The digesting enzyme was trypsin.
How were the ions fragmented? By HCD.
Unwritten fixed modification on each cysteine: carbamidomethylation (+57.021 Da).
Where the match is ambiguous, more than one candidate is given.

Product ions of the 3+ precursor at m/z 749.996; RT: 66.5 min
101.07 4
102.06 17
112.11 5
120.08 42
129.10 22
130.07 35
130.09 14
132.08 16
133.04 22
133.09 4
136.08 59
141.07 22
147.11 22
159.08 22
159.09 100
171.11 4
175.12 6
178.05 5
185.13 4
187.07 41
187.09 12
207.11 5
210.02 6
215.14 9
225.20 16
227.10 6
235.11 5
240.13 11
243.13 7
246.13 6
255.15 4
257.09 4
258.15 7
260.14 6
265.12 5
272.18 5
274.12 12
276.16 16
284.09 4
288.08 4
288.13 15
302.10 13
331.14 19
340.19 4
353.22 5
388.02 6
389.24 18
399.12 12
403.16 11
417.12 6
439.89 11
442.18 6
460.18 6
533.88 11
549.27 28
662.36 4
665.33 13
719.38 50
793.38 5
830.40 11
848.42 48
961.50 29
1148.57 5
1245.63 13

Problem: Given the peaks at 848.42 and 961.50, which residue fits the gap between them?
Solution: The residue mass of leucine or isoleucine (L/I) is 113.08, which matches the gap of 113.08.

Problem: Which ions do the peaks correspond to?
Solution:
102.06 → imm E
120.08 → imm F
129.10 → y1-18
130.09 → y1-17
133.04 → imm C(cam)
136.08 → imm Y
147.11 → y1
159.08 → a2
159.09 → imm W
171.11 → int GL
187.07 → b2
207.11 → int SF-28
215.14 → int LE-28
235.11 → int SF
243.13 → int LE
246.13 → int LC-28
258.15 → y2-18
260.14 → int TW-28
265.12 → int YT
274.12 → int LC
276.16 → y2
284.09 → b3-18
288.08 → int DDG
288.13 → int TW
302.10 → b3
331.14 → int GLC
389.24 → y3
399.12 → b4-18
403.16 → int CLE
417.12 → b4
460.18 → int EGLC
549.27 → y4
662.36 → y5
719.38 → y6
830.40 → y7-18
848.42 → y7
961.50 → y8

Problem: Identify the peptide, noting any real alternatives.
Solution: GEDDGESFYTWLEGLCLEK
Match probability: 0.99

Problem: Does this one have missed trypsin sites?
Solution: No site was missed.

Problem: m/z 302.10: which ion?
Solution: Assignment for m/z 302.10: b3, i.e. the first 3 residues (GED), charge 1+.

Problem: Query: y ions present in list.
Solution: y1, y2, y3, y4, y5, y6, y7 and y8.

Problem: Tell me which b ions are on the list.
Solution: b2, b3 and b4.